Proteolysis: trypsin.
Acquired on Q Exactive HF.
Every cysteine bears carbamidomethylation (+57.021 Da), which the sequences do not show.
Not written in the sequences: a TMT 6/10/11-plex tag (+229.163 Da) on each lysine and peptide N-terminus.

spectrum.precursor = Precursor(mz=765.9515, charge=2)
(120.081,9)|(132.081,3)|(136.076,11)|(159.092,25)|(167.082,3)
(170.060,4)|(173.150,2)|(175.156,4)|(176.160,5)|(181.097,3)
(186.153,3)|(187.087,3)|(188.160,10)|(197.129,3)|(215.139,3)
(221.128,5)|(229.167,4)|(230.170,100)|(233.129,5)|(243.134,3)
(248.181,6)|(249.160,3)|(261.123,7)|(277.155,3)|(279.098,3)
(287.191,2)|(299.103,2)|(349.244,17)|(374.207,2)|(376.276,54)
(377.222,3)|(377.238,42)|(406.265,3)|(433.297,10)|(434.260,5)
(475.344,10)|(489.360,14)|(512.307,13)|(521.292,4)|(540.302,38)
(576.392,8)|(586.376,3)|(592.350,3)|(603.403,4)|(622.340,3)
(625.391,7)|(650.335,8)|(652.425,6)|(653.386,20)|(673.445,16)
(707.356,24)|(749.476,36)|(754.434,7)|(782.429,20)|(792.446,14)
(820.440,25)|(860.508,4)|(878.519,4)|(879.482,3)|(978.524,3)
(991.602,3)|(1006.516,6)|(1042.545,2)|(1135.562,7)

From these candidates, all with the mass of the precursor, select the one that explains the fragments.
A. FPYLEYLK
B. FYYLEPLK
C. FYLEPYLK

The answer is C, FYLEPYLK. b and y ions that find a matching peak: 6 for A, 6 for B and 12 for C.

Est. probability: 99%
Identified fragments: {"120.081": "F immonium", "136.076": "Y immonium", "215.139": "int LE-CO", "230.170": "tag ion", "233.129": "int PY-CO", "243.134": "int LE", "249.160": "int YL-CO", "261.123": "int PY", "277.155": "int YL", "349.244": "a(1)", "374.207": "int PYL", "376.276": "y(1)", "377.238": "b(1)", "489.360": "y(2)", "512.307": "a(2)", "540.302": "b(2)", "625.391": "a(3)", "652.425": "y(3)", "653.386": "b(3)", "749.476": "y(4)", "754.434": "a(4)", "782.429": "b(4)", "860.508": "y(5)-H2O", "878.519": "y(5)", "879.482": "b(5)", "991.602": "y(6)", "1042.545": "b(6)"}